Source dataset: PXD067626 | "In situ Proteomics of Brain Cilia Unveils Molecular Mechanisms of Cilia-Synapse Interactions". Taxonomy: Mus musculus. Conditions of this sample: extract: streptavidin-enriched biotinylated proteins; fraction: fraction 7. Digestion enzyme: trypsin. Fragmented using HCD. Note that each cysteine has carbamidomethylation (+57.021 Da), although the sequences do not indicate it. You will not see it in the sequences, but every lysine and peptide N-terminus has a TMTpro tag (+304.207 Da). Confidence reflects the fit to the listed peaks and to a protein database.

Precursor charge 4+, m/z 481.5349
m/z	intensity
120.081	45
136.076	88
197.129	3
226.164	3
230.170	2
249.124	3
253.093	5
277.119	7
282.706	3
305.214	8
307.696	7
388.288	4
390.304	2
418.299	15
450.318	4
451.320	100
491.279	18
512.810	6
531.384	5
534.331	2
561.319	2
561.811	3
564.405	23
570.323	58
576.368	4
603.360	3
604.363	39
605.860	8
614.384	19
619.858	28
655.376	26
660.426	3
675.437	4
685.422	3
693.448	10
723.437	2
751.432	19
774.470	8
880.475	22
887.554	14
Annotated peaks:
immonium Y: 136.076
y1^2: 226.164
internal HD: 253.093
whole tag: 305.214
y2^2: 307.696
a1: 390.304
b1: 418.299
y1: 451.320
b6^2: 512.810
b2: 531.384
b7-18^2: 561.319
b7-17^2: 561.811
b7^2: 570.323
y2: 614.384
b8^2: 619.858
b9^2: 655.376
b3: 660.426
y3: 685.422
b4: 774.470
b5: 887.554
Leading candidate: IIENLHDVAYK [0.99]
Modified residues: only the fixed ones
Chemical formula: C76[13C]14H145N17[15N]4O24
Intensity explained: 64%
Bond coverage: 10 of 10
Order not fixed by the main ion series: none